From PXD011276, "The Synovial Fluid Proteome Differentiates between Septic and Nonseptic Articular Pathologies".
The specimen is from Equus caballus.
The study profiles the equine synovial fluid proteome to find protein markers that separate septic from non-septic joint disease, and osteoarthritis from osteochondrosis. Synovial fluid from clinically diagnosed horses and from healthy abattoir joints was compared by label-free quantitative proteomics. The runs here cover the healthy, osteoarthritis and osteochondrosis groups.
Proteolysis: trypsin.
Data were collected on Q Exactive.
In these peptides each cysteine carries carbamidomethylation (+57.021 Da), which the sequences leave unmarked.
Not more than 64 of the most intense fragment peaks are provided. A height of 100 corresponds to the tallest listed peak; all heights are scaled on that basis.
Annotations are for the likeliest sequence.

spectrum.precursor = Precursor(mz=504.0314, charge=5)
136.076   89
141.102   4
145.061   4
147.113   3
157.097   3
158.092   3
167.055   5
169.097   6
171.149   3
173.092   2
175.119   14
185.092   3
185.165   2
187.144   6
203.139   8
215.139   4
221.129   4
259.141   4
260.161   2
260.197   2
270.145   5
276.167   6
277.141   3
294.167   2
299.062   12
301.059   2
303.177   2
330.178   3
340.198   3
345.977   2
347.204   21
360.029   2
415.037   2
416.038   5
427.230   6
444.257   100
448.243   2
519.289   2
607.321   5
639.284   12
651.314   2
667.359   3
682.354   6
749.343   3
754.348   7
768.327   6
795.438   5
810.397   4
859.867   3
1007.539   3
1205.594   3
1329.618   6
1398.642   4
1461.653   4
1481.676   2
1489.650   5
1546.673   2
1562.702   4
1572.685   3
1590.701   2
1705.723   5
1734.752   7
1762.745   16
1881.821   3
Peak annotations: 136.076 -> imm. Y, 141.102 -> int PA-CO, 158.092 -> y(1)-NH3, 169.097 -> int PA, 173.092 -> int AT, 175.119 -> y(1), 259.141 -> y(2)-NH3, 270.145 -> int PAT, 276.167 -> y(2), 277.141 -> b(2)-NH3, 294.167 -> b(2), 330.178 -> y(3)-NH3, 347.204 -> y(3), 427.230 -> y(4)-NH3, 444.257 -> y(4), 607.321 -> y(5), 639.284 -> b(5), 768.327 -> b(6), 1329.618 -> b(10), 1461.653 -> a(11), 1489.650 -> b(11), 1562.702 -> a(12), 1572.685 -> b(12)-H2O, 1590.701 -> b(12), 1705.723 -> b(13), 1734.752 -> a(14), 1762.745 -> b(14)
Matches:
- HRTEDEIRYECTN[+0.9840]GFYPATR: 0.95
Elemental formula: C107H158N32O37S | Theoretical neutral mass: 2515.1186 Da | Precursor error: +0.8 ppm | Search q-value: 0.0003